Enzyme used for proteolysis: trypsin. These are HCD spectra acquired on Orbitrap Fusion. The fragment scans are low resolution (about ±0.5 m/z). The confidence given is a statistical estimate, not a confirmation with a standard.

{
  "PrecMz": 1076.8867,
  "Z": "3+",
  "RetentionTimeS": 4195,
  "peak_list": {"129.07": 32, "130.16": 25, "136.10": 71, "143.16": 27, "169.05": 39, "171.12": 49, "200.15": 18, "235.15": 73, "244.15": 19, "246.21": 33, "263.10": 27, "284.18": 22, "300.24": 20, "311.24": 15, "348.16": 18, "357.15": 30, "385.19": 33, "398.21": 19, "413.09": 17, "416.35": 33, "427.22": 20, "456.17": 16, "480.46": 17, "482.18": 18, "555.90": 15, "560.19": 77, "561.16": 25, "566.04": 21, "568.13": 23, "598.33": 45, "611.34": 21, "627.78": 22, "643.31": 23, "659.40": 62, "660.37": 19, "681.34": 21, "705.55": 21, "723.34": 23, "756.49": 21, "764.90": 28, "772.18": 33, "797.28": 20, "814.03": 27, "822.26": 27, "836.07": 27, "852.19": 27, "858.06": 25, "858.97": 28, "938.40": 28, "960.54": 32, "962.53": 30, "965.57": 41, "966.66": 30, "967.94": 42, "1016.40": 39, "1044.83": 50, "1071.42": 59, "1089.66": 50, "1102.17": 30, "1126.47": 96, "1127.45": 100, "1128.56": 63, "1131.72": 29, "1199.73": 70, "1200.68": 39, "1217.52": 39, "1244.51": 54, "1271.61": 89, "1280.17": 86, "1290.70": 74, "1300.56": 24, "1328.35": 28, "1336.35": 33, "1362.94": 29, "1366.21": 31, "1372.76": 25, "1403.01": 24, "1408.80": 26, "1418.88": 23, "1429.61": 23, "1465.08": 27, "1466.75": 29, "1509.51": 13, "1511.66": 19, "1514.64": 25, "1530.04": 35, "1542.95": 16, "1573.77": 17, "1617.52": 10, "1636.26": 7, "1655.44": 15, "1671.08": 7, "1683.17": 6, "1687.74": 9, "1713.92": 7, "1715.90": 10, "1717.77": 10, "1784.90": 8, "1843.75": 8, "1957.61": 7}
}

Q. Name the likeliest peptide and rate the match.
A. AVIESENSAERDQLLENLQEGMEVKGIVK (prob. 0.99)

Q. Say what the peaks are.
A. 1089.66: y10, 171.12: b2, 1217.52: y11, 1530.04: y27++, 416.35: y4, 772.18: b14++, 246.21: y2, 960.54: y9, 129.07: y1-H2O, 143.16: a2, 1408.80: y25++, 1300.56: y23++, 1429.61: b13, 643.31: y6, 284.18: b3, 611.34: b6-H2O, 398.21: y4-H2O, 482.18: b5-H2O, 413.09: b4, 1573.77: y14, 1542.95: b14, 1784.90: b16

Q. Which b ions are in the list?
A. b2, b3, b4, b13, b14 and b16.